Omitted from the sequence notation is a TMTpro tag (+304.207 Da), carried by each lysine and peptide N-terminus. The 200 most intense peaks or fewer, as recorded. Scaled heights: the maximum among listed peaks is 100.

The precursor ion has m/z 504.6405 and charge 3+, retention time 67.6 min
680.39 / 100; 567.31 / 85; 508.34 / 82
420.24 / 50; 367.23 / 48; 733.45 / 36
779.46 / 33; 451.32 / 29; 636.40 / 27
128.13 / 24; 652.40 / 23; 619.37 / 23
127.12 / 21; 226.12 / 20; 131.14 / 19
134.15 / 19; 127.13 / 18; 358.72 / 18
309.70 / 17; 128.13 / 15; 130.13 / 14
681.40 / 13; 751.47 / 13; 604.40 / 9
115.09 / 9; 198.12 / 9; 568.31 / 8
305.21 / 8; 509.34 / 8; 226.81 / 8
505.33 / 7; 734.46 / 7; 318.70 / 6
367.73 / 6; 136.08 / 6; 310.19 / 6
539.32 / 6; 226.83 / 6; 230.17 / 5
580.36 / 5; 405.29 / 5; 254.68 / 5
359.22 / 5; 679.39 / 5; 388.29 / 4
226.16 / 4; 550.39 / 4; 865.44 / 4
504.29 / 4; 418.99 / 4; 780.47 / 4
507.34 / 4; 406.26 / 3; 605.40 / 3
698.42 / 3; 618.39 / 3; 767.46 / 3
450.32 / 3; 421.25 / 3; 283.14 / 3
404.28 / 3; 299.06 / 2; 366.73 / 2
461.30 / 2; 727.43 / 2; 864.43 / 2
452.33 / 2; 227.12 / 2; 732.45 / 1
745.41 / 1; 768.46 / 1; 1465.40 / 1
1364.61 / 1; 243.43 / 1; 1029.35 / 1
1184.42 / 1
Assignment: N(+0.98)FLVPQGK
Confidence: 99%
PTMs: deamidation on N1; Elemental formula: C58[13C]14H116N12[15N]4O18; Bonds covered: 7 of 7; Residues whose order the peaks leave open: none
Annotation: 127.12 = reporter, 127.13 = reporter, 128.13 = reporter, 128.13 = reporter, 130.13 = reporter, 131.14 = reporter, 134.15 = reporter, 198.12 = internal-PQ-CO, 226.12 = internal-PQ, 226.16 = y1++, 254.68 = y2++, 283.14 = internal-PQG, 305.21 = whole tag, 310.19 = y3-NH3++, 318.70 = y3++, 358.72 = y4-NH3++, 359.22 = y4-NH3++ iso1, 367.23 = y4++, 367.73 = y4++ iso1, 420.24 = b1, 421.25 = b1 iso1, 451.32 = y1, 452.33 = y1 iso1, 508.34 = y2, 509.34 = y2 iso1, 539.32 = a2, 567.31 = b2, 568.31 = b2 iso1, 618.39 = y3-H2O, 619.37 = y3-NH3, 636.40 = y3, 652.40 = a3, 680.39 = b3, 681.40 = b3 iso1, 733.45 = y4, 734.46 = y4 iso1, 751.47 = a4, 779.46 = b4, 780.47 = b4 iso1

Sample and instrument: enzyme=trypsin. These spectra were measured on Orbitrap Fusion Lumos.